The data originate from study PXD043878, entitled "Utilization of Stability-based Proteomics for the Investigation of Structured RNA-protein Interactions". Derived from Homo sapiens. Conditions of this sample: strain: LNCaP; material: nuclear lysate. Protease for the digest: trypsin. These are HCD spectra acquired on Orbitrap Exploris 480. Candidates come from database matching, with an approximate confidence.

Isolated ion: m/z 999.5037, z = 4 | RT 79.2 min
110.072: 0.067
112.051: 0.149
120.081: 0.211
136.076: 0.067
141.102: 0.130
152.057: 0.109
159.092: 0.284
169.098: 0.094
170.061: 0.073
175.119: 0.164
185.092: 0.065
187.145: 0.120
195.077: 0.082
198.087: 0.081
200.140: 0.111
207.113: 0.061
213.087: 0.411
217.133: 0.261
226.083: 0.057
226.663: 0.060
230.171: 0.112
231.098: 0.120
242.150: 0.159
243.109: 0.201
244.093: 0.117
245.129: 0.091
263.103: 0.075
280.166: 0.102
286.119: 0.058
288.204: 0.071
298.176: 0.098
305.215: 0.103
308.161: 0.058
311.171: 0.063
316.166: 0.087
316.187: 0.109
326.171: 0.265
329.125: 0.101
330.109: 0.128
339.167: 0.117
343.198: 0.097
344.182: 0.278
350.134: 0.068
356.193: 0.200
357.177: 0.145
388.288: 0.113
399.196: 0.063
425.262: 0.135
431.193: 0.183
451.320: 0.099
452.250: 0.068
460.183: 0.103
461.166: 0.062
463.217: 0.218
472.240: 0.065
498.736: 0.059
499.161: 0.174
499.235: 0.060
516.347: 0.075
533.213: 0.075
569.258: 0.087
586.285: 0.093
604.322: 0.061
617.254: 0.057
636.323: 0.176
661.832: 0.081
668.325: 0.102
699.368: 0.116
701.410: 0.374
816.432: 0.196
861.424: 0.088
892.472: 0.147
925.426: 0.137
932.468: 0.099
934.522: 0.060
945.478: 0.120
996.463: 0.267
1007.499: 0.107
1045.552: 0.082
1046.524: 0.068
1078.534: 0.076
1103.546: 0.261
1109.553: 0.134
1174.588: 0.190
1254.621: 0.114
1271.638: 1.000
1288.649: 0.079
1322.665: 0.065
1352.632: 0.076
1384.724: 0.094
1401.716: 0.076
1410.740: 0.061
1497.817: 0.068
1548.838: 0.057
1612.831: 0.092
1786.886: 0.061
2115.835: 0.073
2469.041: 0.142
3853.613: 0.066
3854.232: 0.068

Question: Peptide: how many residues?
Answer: It has 33 residues.

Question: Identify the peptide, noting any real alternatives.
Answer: [+42.0106]-STIQNLQSFDPFADATK[+304.2071]GDDLLPAGTEDYIHIR, 99%

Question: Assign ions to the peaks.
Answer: 175.119 = y1 +R, 288.204 = y2 +I, 425.262 = y3 +H, 701.410 = y5 +YI, 816.432 = y6 +D, 945.478 = y7 +E, 1046.524 = y8 +T, 1103.546 = y9 +G, 1174.588 = y10 +A, 1271.638 = y11 +P, 636.323 = y11++, 1384.724 = y12 +L, 1497.817 = y13 +L, 1612.831 = y14 +D, 231.098 = b2 +[+42.0106]-ST, 344.182 = b3 +I, 472.240 = b4 +Q, 586.285 = b5 +N, 699.368 = b6 +L, 1254.621 = y11-NH3, 1401.716 = y23-NH3++, 213.087 = b2-H2O, 326.171 = b3-H2O, 569.258 = b5-NH3, 316.187 = a3, 141.102 = internal PA-CO, 169.098 = internal PA, 217.133 = internal PF-CO, 242.150 = internal IQ, 243.109 = internal QN, 245.129 = internal PF, 263.103 = internal FD, 316.166 = internal PFA, 343.198 = internal TIQ, 350.134 = internal SFD, 356.193 = internal IQN, 431.193 = internal DPFA, 110.072 = Imm-H, 120.081 = Imm-F, 136.076 = Imm-Y, 305.215 = intact tag

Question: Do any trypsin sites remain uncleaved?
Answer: It contains 1, located after K17.

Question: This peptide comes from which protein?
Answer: Eukaryotic translation initiation factor 1b (EIF1B, O60739), residues 2 to 34.

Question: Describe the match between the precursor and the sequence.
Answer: A theoretical m/z of 999.5053 puts the error at -1.6 ppm.